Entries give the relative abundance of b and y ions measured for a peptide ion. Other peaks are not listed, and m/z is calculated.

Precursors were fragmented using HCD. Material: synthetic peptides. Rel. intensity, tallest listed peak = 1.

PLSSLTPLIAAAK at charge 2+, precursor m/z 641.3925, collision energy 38
147.113, 0.15 (y1+) / 211.144, 1.00 (b2+)
218.150, 0.18 (y2+) / 289.187, 0.22 (y3+)
298.176, 0.31 (b3+) / 342.226, 0.03 (y7++)
360.224, 0.51 (y4+) / 385.208, 0.12 (b4+)
473.308, 0.24 (y5+) / 498.292, 0.05 (b5+)
536.324, 0.02 (y11++) / 586.392, 0.03 (y6+)
599.340, 0.17 (b6+) / 683.445, 0.78 (y7+)
784.493, 0.32 (y8+) / 809.477, 0.11 (b8+)
897.577, 0.09 (y9+) / 922.561, 0.02 (b9+)
984.609, 0.13 (y10+) / 1071.641, 0.42 (y11+)
1184.725, 0.09 (y12+)

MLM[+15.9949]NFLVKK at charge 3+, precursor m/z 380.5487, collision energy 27
147.113, 0.47 (y1+) / 187.642, 0.04 (y3++)
244.184, 0.05 (y4++) / 245.132, 0.14 (b2+)
275.208, 0.49 (y2+) / 317.718, 0.06 (y5++)
374.276, 0.67 (y3+) / 374.739, 0.07 (y6++)
392.167, 0.12 (b3+) / 448.257, 0.78 (y7++)
487.360, 0.47 (y4+) / 497.267, 0.03 (b8++)
504.799, 1.00 (y8++) / 506.210, 0.27 (b4+)
634.429, 0.21 (y5+) / 653.279, 0.16 (b5+)
748.472, 0.41 (y6+) / 895.507, 0.13 (y7+)

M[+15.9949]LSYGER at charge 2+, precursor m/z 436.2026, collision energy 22
175.119, 0.04 (y1+) / 261.127, 0.37 (b2+)
304.162, 0.03 (y2+) / 306.143, 0.01 (y5++)
348.159, 0.08 (b3+) / 361.183, 0.20 (y3+)
524.246, 0.24 (y4+) / 611.278, 1.00 (y5+)
724.362, 0.11 (y6+)

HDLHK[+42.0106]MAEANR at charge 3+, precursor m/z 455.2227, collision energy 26
175.119, 0.06 (y1+) / 252.122, 0.07 (b4++)
253.093, 0.11 (b2+) / 289.162, 0.02 (y2+)
337.174, 1.00 (b5++) / 346.163, 0.02 (y6++)
360.199, 0.17 (y3+) / 366.177, 0.13 (b3+)
402.695, 0.27 (b6++) / 431.216, 0.15 (y7++)
438.213, 0.16 (b7++) / 489.242, 0.33 (y4+)
499.745, 0.11 (y8++) / 502.735, 0.08 (b8++)
503.236, 0.26 (b4+) / 538.253, 0.02 (b9++)
556.287, 0.08 (y9++) / 560.279, 0.82 (y5+)
613.801, 0.20 (y10++) / 673.342, 0.10 (b5+)
691.319, 0.63 (y6+) / 804.382, 0.02 (b6+)
861.425, 0.16 (y7+)

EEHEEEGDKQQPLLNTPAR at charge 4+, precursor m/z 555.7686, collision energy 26
172.108, 0.04 (y3++) / 175.119, 0.03 (y1+)
222.632, 0.03 (y4++) / 246.156, 0.01 (y2+)
279.653, 0.01 (y5++) / 336.195, 0.02 (y6++)
343.209, 0.32 (y3+) / 396.151, 0.02 (b3+)
441.264, 0.03 (y8++) / 444.257, 0.17 (y4+)
447.185, 0.15 (b11+++) / 479.536, 0.14 (b12+++)
517.230, 0.03 (b13+++) / 525.194, 0.02 (b4+)
554.925, 0.02 (b14+++) / 558.299, 0.70 (y5+)
606.244, 0.06 (b10++) / 626.622, 0.05 (b16+++)
654.237, 0.02 (b5+) / 670.273, 1.00 (b11++)
671.383, 0.51 (y6+) / 718.800, 0.12 (b12++)
775.342, 0.35 (b13++) / 783.279, 0.03 (b6+)
784.468, 0.02 (y7+) / 831.884, 0.08 (b14++)
881.520, 0.01 (y8+) / 888.905, 0.04 (b15++)
955.328, 0.04 (b8+)

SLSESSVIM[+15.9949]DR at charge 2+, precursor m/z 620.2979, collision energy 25
175.119, 0.06 (y1+) / 201.123, 0.79 (b2+)
288.155, 0.25 (b3+) / 290.146, 0.09 (y2+)
412.203, 0.05 (y7++) / 417.198, 0.10 (b4+)
437.181, 0.26 (y3+) / 476.724, 0.02 (y8++)
504.230, 0.07 (b5+) / 520.240, 0.31 (y9++)
550.265, 0.69 (y4+) / 576.782, 0.04 (y10++)
591.262, 0.03 (b6+) / 649.334, 0.28 (y5+)
690.330, 0.04 (b7+) / 736.366, 0.50 (y6+)
803.415, 0.02 (b8+) / 823.398, 0.85 (y7+)
952.440, 0.29 (y8+) / 1039.472, 1.00 (y9+)

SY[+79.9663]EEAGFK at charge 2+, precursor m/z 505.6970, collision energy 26
147.113, 0.22 (y1+) / 294.181, 0.11 (y2+)
331.069, 0.70 (b2+) / 351.203, 0.27 (y3+)
422.240, 0.33 (y4+) / 460.112, 0.24 (b3+)
551.282, 0.31 (y5+) / 589.154, 0.11 (b4+)
660.191, 0.05 (b5+) / 680.325, 1.00 (y6+)
717.213, 0.06 (b6+) / 864.281, 0.03 (b7+)
923.355, 0.32 (y7+)

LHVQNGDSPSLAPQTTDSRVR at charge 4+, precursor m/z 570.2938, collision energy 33
175.119, 0.07 (y1+) / 251.150, 0.23 (b2+)
259.164, 0.12 (y4++) / 274.187, 0.02 (y2+)
296.664, 0.01 (b5++) / 325.174, 0.02 (b6++)
350.219, 0.17 (b3+) / 353.856, 0.09 (y9+++)
367.201, 0.02 (y6++) / 382.688, 0.02 (b7++)
417.725, 0.01 (y7++) / 426.204, 0.03 (b8++)
476.592, 0.18 (y13+++) / 478.277, 0.09 (b4+)
481.754, 0.05 (y8++) / 517.320, 0.12 (y4+)
530.281, 1.00 (y9++) / 565.799, 0.47 (y10++)
592.320, 0.05 (b5+) / 622.341, 0.32 (y11++)
649.342, 0.05 (b6+) / 665.857, 0.61 (y12++)
714.384, 0.54 (y13++) / 733.395, 0.01 (y6+)
757.900, 0.11 (y14++) / 764.369, 0.14 (b7+)
815.413, 0.02 (y15++) / 851.401, 0.10 (b8+)
1035.485, 0.03 (b10+) / 1059.554, 0.03 (y9+)